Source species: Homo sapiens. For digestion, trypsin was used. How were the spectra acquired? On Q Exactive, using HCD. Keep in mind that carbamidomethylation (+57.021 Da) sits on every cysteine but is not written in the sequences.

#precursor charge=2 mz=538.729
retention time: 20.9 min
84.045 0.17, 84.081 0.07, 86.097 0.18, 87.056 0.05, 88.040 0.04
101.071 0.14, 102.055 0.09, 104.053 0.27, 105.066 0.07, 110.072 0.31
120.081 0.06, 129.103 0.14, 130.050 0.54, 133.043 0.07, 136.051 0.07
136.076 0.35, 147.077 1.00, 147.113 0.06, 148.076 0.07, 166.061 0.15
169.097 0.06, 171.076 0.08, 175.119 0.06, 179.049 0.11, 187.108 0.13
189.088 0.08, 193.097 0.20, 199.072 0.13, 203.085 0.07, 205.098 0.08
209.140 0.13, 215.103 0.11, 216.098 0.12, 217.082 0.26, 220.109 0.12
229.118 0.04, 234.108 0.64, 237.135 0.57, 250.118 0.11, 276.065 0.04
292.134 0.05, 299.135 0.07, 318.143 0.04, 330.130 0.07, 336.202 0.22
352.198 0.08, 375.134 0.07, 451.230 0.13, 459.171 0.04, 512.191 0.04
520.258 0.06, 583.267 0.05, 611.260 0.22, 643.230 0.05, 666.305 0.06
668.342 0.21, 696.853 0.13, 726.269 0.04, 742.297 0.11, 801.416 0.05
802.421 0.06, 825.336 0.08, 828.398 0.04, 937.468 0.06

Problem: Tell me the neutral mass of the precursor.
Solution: With 1.00728 as the proton mass, (m/z − 1.00728) × 2 = 1075.443 Da.

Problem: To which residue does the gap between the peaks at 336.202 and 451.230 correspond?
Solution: Between the peaks lies a gap of 115.028, matching aspartate (D), for which the residue mass is 115.027.

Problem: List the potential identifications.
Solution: VHVDCMTSQ (prob. 0.99)

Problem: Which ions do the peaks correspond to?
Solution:
* 84.045 = Q-NH3 immonium
* 88.040 = D immonium
* 101.071 = Q immonium
* 104.053 = M immonium
* 110.072 = H immonium
* 130.050 = y(1)-NH3
* 133.043 = C(cam) immonium
* 147.077 = y(1)
* 171.076 = TS-H2O internal
* 187.108 = VD-CO internal
* 189.088 = TS internal
* 209.140 = a(2)
* 215.103 = VD internal
* 216.098 = y(2)-H2O
* 217.082 = y(2)-NH3
* 234.108 = y(2)
* 237.135 = b(2)
* 276.065 = DC internal
* 336.202 = b(3)
* 375.134 = VDC internal
* 451.230 = b(4)
* 512.191 = HVDC internal
* 583.267 = a(5)
* 611.260 = b(5)
* 742.297 = b(6)
* 825.336 = b(7)-H2O

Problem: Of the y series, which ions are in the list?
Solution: y1 and y2.

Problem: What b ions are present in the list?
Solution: b2, b3, b4, b5 and b6.

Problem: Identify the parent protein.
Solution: Multifunctional protein CAD (CAD, P27708), residues 1451 to 1459.